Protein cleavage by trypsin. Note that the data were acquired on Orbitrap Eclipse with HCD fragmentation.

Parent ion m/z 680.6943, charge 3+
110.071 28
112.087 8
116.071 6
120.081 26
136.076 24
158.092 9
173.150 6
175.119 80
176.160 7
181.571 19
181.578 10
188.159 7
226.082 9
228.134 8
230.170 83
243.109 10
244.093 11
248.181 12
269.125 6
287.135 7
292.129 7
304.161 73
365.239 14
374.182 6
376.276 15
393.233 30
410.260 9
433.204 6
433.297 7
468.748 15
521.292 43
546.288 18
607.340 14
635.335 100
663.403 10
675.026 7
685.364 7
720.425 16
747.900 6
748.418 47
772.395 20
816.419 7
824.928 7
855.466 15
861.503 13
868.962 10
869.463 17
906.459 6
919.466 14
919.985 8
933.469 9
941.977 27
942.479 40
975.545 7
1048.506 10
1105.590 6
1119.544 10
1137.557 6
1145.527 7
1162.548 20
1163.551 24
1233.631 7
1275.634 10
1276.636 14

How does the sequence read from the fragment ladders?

The neutral mass of the precursor (m/z 680.6943, 3+) is 2039.061 Da.

y series, C-terminal residue first, counted from water plus a proton (19.018):
y1 175.119: +156.101 = R
y2 304.161: +129.042 = E
y3 433.204: +129.043 = E
y4 546.288: +113.084 = L/I
Going from the last y ion to the whole peptide (MH+): 1493.78 = a gap, not read here

From a start of one proton (1.007), the b ions read from the N-terminal end:
b1 393.233: +392.226 = Y with the terminal +229.16
b2 521.292: +128.059 = Q
b3 635.335: +114.043 = N
b4 748.418: +113.083 = L/I
b5 861.503: +113.085 = L/I
b6 975.545: +114.042 = N

Between the cleavages of b 975.545 and y 546.288, by the precursor mass: 519.24 = a gap, not read here

The steps fix (tmt)-YQNLLN<519.24>LEER, where a mass stands for residues that they leave open. L = Leu or Ile.

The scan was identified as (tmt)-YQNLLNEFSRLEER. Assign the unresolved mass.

EFSR accounts for the 519.24 gap (calc. 519.244).
Total: 2039.064 Da calculated, 2039.061 Da from the precursor.

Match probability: 99%
Peak identities: 635.335 b3 | 230.170 whole tag | 175.119 y1 | 304.161 y2 | 748.418 b4 | 521.292 b2 | 393.233 b1 | 120.081 Imm-F | 136.076 Imm-Y | 1163.551 y9-NH3 M+1 | 1162.548 y9-NH3 | 772.395 y6-NH3 | 546.288 y4 | 869.463 b12²⁺ M+1 | 720.425 a4 | 468.748 y7²⁺ | 365.239 a1 | 607.340 a3 | 1276.636 y10-NH3 M+1 | 919.466 y7-NH3 | 861.503 b5 | 244.093 internal-NE | 243.109 internal-QN | 1275.634 y10-NH3 | 1048.506 y8-NH3 | 868.962 b12²⁺ | 226.082 internal-NE-H2O | 158.092 y1-NH3 | 228.134 internal-NL | 112.087 Imm-R-NH3 | 675.026 precursor-NH3³⁺ | 975.545 b6 | 287.135 y2-NH3 | 685.364 y5-NH3 | 433.204 y3 | 747.900 b10²⁺